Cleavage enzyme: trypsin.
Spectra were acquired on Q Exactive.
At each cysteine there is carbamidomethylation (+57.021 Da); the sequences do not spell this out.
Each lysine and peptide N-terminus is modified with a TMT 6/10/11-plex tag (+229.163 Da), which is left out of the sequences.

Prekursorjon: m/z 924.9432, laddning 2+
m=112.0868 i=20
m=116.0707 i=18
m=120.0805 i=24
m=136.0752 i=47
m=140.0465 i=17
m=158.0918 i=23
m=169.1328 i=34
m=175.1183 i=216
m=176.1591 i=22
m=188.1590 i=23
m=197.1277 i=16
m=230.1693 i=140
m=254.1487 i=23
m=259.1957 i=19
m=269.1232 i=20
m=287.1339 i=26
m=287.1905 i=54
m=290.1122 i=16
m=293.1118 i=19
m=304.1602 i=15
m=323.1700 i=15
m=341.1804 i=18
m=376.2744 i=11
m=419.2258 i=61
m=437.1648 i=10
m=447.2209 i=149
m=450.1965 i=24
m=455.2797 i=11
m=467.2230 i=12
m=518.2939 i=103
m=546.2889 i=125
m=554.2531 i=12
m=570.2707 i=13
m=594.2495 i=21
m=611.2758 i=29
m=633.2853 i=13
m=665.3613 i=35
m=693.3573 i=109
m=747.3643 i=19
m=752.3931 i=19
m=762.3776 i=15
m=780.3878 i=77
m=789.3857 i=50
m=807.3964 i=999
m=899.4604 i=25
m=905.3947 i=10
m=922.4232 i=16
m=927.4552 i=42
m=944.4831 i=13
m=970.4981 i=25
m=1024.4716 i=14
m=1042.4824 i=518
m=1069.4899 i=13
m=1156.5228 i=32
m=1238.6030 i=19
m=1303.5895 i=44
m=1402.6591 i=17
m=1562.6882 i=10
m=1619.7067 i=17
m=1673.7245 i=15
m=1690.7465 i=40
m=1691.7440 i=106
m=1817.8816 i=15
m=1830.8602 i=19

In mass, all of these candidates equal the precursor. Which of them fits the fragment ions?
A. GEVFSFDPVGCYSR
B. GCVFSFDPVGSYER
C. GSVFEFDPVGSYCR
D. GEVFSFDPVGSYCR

Option: B; peptide: GCVFSFDPVGSYER. b and y ion matches: 4 for A, 20 for B, 3 for C and 4 for D.

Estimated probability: 99%
Fragment matches: 112.0868 R-NH3 immonium, 120.0805 F immonium, 136.0752 Y immonium, 158.0918 y1-NH3+, 169.1328 internal-PV-CO, 175.1183 y1+, 197.1277 internal-PV, 230.1693 whole tag, 254.1487 internal-PVG, 259.1957 a1+, 287.1339 y2-NH3+, 287.1905 b1+, 293.1118 internal-YE, 304.1602 y2+, 341.1804 internal-PVGS, 419.2258 a2+, 437.1648 internal-GSYE, 447.2209 b2+, 450.1965 y3-NH3+, 467.2230 y3+, 518.2939 a3+, 546.2889 b3+, 554.2531 y4+, 594.2495 y5-NH3+, 611.2758 y5+, 633.2853 internal-PVGSYE, 665.3613 a4+, 693.3573 b4+, 752.3931 a5+, 762.3776 b5-H2O+, 780.3878 b5+, 789.3857 y7-H2O+, 807.3964 y7+, 899.4604 a6+, 905.3947 y8-NH3+, 922.4232 y8+, 927.4552 b6+, 1024.4716 b7-H2O+, 1042.4824 b7+, 1069.4899 y9+, 1156.5228 y10+, 1238.6030 b9+, 1303.5895 y11+, 1402.6591 y12+, 1562.6882 y13+